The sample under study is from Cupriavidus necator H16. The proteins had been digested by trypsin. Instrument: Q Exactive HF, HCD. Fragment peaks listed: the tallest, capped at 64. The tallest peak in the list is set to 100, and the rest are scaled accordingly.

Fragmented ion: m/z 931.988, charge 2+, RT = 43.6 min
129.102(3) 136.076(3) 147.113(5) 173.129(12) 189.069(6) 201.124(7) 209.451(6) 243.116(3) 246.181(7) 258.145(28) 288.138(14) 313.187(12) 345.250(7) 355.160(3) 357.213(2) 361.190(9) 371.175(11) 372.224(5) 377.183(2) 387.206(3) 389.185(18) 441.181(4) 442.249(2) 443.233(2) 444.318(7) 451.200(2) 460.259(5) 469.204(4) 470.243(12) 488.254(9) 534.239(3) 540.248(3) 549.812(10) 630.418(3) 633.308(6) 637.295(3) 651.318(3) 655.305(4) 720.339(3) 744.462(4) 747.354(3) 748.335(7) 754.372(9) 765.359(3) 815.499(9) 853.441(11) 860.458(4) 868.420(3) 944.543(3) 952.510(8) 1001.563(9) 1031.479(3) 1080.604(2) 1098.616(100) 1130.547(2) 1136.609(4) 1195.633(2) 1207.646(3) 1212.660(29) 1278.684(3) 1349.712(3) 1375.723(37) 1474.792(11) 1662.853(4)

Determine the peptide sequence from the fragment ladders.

The precursor at m/z 931.988 with charge 2+ has a neutral mass of 1861.961 Da.

y series, C-terminal end first, starting from the mass of water plus a proton (19.018):
y1 147.113: +128.095 = K
y2 246.181: +99.068 = V
y3 345.250: +99.069 = V
y4 444.318: +99.068 = V
y6 630.418: +186.100 = maybe S + V; order not shown
y7 744.462: +114.044 = N
y8 815.499: +71.037 = A
y9 944.543: +129.044 = E
y10 1001.563: +57.020 = G
y11 1098.616: +97.053 = P
y12 1212.660: +114.044 = N
y13 1375.723: +163.063 = Y
y14 1474.792: +99.069 = V
y16 1662.853: +188.061 = maybe G + M, or S + T; order not shown
From the last y ion to the whole peptide (MH+): 200.12 = maybe L/I + S, or T + V; order not shown

b ladder, starting at 1.007 for a proton, read from the N-terminus:
b2 201.124: +200.117 = maybe L/I + S, or T + V; order not shown
b3 258.145: +57.021 = G
b4 389.185: +131.040 = M
b5 488.254: +99.069 = V
b6 651.318: +163.064 = Y
b7 765.359: +114.041 = N

Together the steps give <200.117>GMVYNPGEAN<186.100>VVVK, with each open stretch written as its mass.

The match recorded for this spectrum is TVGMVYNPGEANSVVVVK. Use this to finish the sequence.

TV accounts for the 200.117 gap (calc. 200.116).
SV accounts for the 186.100 gap (calc. 186.100).
Peptide mass: 1861.961 Da (calculated).

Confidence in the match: 0.99
Ion assignments: 1098.616 is y11, 1375.723 is y13, 1212.660 is y12, 258.145 is b3, 389.185 is b4, 288.138 is internal-VGM, 470.243 is b5-H2O, 173.129 is a2, 1474.792 is y14, 371.175 is b4-H2O, 549.812 is y11²⁺, 361.190 is a4, 488.254 is b5, 815.499 is y8, 1001.563 is y10, 444.318 is y4, 748.335 is b7-NH3, 201.124 is b2, 246.181 is y2, 345.250 is y3, 633.308 is b6-H2O, 189.069 is internal-GM, 147.113 is y1, 460.259 is a5, 1662.853 is y16, 469.204 is internal-PGEAN, 744.462 is y7, 136.076 is immonium Y, 129.102 is y1-H2O, 944.543 is y9, 747.354 is b7-H2O, 387.206 is internal-VGMV, 765.359 is b7, 651.318 is b6, 630.418 is y6, 355.160 is internal-PGEA, 451.200 is internal-GMVY, 1195.633 is y12-NH3, 1080.604 is y11-H2O, 377.183 is internal-VYN